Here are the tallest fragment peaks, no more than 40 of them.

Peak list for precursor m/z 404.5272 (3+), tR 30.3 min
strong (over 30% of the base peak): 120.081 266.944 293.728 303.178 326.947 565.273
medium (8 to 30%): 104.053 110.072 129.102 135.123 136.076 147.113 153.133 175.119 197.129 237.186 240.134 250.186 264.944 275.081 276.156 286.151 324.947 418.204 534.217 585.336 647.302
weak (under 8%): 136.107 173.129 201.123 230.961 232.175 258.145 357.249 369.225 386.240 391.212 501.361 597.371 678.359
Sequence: KC[+57.0215]GGMLFDQR - almost certain
Calculated mass: 1210.5587 Da
Precursor mass error: +0.9 ppm
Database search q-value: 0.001
Source protein: Cartilage intermediate layer protein 2 (Cilp2, D3Z7H8)
Species: Mus musculus
Observed mass: 1210.560 Da
Termini: one end was not made by the enzyme
Order taken from the database: K1-M5
Annotated peaks: immonium M at 104.053, immonium F at 120.081, y1 at 175.119, internal-C[+57.0215]GG at 275.081, y2-17 at 286.151, y2 at 303.178, y3 at 418.204, b5 at 534.217, y4 at 565.273, b6 at 647.302, y5 at 678.359

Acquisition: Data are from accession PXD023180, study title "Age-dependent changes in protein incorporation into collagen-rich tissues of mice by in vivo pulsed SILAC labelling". The sample derives from Mus musculus. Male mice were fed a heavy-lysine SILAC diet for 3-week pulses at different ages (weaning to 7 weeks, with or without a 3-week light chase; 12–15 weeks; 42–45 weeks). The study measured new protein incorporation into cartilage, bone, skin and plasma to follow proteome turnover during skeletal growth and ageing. Sample conditions: treatment: pulsed SILAC heavy lysine diet. The peptides come from proteins digested with trypsin. The fragmentation method was HCD.